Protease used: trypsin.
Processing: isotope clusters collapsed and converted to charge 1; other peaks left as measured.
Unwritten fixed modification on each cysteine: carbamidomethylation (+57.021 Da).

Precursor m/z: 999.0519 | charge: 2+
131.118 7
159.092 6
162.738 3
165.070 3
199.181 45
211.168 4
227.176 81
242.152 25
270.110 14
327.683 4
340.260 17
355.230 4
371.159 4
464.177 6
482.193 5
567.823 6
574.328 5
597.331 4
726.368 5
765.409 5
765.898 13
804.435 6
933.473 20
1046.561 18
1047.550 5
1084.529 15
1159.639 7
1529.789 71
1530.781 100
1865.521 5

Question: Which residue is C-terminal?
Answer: Lysine, K.

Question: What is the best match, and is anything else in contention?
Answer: LLLQPGDTLLETEQWIK
Confidence: near certain, 99%
Alternative assignments: none in contention

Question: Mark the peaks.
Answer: y4 574.328 | y6 804.435 | y7 933.473 | y8 1046.561 | y9 1159.639 | y13 1529.789 | y13(2+) 765.409 | b2 227.176 | b3 340.260 | a2 199.181 | int LQ 242.152 | int PGD 270.110 | int PGDT 371.159 | int PGDTLL 597.331 | immonium W 159.092 | y13+i 1530.781

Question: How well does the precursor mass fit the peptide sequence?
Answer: The error is +0.6 ppm relative to the theoretical m/z of 999.0513.